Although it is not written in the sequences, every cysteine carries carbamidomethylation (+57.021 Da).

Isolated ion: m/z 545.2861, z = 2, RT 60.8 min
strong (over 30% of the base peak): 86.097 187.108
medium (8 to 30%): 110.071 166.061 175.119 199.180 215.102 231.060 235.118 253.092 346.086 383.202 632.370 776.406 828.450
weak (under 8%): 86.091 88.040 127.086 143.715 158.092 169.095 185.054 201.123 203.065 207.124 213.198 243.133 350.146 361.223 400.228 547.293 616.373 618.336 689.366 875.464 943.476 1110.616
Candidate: DVVSAAFPGAR (prob. 99%)
Error: -3.5 ppm | Explained intensity: 34% | Backbone bonds with an ion: 7 of 10 | Measured neutral mass: 1088.558 Da | Order taken from the database: D1-V2, P8-A10
Peak assignments:
187.11 a(2)
215.10 b(2)
175.12 y(1)
776.41 y(8)
383.20 y(4)-NH3
618.34 y(6)
400.23 y(4)
689.37 y(7)
875.46 y(9)
547.29 y(5)
158.09 y(1)-NH3
88.04 a(1)

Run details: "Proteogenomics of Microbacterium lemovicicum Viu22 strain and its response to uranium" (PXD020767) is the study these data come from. The sample is from Microbacterium sp. LEw-1055. Protein digestion was performed with trypsin. Spectrometer: Q Exactive HF.